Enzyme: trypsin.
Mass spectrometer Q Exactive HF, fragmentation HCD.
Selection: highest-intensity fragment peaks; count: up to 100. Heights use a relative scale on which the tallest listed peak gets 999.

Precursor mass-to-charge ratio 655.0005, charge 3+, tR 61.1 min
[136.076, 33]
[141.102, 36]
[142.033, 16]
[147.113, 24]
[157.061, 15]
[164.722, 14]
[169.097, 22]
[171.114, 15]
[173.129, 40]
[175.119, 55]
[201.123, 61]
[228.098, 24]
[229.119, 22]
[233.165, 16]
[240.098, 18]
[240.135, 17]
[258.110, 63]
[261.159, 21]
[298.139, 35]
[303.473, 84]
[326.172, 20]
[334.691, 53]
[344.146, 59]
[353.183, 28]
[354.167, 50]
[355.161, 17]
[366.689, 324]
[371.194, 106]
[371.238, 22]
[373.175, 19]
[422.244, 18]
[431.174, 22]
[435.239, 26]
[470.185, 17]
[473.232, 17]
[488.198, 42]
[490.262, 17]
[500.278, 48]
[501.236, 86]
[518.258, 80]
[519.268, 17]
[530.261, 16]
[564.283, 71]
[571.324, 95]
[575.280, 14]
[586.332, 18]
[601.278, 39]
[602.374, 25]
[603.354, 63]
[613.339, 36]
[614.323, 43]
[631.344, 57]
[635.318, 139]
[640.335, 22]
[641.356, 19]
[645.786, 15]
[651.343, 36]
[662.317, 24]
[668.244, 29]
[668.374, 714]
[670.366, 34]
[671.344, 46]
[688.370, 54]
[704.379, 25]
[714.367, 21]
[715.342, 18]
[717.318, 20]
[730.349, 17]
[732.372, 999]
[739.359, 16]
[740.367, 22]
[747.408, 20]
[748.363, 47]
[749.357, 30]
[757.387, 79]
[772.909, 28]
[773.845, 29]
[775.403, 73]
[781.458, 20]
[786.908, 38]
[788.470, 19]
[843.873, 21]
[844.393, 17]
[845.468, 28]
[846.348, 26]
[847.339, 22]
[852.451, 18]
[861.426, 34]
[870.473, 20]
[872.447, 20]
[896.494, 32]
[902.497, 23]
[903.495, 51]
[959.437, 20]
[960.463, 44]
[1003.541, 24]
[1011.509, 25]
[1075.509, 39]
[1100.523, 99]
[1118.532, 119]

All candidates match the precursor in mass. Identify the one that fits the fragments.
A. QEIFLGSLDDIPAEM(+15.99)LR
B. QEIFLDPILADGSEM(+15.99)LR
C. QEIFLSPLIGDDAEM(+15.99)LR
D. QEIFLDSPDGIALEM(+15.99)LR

Selected: A, QEIFLGSLDDIPAEM(+15.99)LR.

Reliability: almost certain, 99%
What each peak is:
y6: 732.372
y6-CH4SO: 668.374
y6 2+: 366.689
y5: 635.318
b10: 1118.532
b3: 371.194
b10-H2O: 1100.523
y5-CH4SO: 571.324
b4-NH3: 501.236
b4: 518.258
b7-H2O: 757.387
b7: 775.403
y4: 564.283
b2: 258.110
a5: 603.354
int SL: 201.123
int LDD: 344.146
b5: 631.344
y1: 175.119
b6: 688.370
y6-CH4SO 2+: 334.691
b3-NH3: 354.167
b6-NH3: 671.344
y8: 960.463
b5-NH3: 614.323
int SL-CO: 173.129
y9: 1075.509
int PA-CO: 141.102
b5-H2O: 613.339
int PAE: 298.139
b6-H2O: 670.366
b3-H2O: 353.183
y7: 845.468
y3: 435.239
y9-CH4SO: 1011.509
y3-CH4SO: 371.238
int PA: 169.097
int LD: 229.119
int IF: 261.159
y6-H2O: 714.367
y7-CH4SO: 781.458
int DIP: 326.172
a7: 747.408
b8-H2O: 870.473
int GSLD: 373.175
b2-H2O: 240.098
y6-NH3: 715.342
int IF-CO: 233.165
int LG: 171.114